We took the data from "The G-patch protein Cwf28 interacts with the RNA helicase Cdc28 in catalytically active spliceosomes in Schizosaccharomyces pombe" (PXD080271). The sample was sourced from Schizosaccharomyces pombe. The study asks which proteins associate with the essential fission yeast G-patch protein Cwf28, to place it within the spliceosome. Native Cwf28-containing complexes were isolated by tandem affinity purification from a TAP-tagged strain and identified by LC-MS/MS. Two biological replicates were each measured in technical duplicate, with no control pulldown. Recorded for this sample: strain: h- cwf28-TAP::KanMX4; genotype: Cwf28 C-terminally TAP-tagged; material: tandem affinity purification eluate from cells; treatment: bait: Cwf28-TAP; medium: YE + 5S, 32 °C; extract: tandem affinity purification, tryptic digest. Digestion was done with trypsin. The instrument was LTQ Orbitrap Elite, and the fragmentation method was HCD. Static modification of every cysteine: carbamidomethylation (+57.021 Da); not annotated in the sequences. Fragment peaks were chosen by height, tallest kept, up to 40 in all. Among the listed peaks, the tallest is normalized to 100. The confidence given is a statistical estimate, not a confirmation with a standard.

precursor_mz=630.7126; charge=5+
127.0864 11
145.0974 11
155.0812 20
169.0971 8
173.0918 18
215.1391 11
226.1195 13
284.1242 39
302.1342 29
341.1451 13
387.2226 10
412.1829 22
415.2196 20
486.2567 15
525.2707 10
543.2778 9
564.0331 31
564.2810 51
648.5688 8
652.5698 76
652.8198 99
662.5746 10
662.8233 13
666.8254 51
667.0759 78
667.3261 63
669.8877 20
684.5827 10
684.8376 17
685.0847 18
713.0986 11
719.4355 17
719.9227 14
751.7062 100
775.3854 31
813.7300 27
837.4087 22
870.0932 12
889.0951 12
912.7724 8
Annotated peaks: 751.7062 (y19+++); 775.3854 (y20+++ +A); 813.7300 (y21+++ +D); 837.4087 (y22+++ +A); 173.0918 (b2+ +AT); 302.1342 (b3+ +E); 415.2196 (b4+ +I); 486.2567 (b5+ +A); 543.2778 (b6+ +G); 155.0812 (b2-H2O+); 284.1242 (b3-H2O+); 525.2707 (b6-H2O+); 145.0974 (a2+); 387.2226 (a4+); 226.1195 (int AGP); 341.1451 (int GPAD)
Candidates, best first:
  ATEIAGPADAPNDFLHFKDQATETSHPIR (90%)
Cleavages seen: 9 of 28
Protein: Pre-mRNA-splicing factor spp42 (spp42, O14187)
Position in protein: 1081-1109
Neutral mass: 3148.527 Da
Residues the ladder does not order: A1-T2, P11-R29